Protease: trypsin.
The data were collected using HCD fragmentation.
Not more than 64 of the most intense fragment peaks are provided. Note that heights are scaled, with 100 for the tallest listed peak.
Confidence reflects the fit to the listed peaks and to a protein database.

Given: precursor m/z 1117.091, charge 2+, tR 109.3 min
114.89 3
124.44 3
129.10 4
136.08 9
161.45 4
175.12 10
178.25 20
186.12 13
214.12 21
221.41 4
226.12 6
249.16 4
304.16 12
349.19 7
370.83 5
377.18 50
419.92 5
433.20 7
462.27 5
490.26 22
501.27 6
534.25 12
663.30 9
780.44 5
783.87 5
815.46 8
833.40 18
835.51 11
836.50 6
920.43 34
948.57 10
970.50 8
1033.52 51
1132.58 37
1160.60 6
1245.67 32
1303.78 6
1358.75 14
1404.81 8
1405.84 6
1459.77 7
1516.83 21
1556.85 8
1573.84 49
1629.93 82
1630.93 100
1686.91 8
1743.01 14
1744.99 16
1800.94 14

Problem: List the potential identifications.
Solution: FGVEGGLGGTLLVLSGIETEER
Match probability: 99%

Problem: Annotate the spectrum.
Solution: 175.12 y1, 304.16 b3, 433.20 b4, 534.25 y4, 663.30 y5, 833.40 y7, 920.43 y8, 970.50 b11-H2O, 1033.52 y9, 1132.58 y10, 1245.67 y11, 1358.75 y12, 1516.83 y14, 1573.84 y15, 1686.91 y16
Probably co-isolated: NVYLLPQTNQLLGLYTIIR, 2+, precursor 1116.64. Ions: 214.12 b2, 377.18 b3, 490.26 b4, 1404.81 y12, 1629.93 y14, 1743.01 y15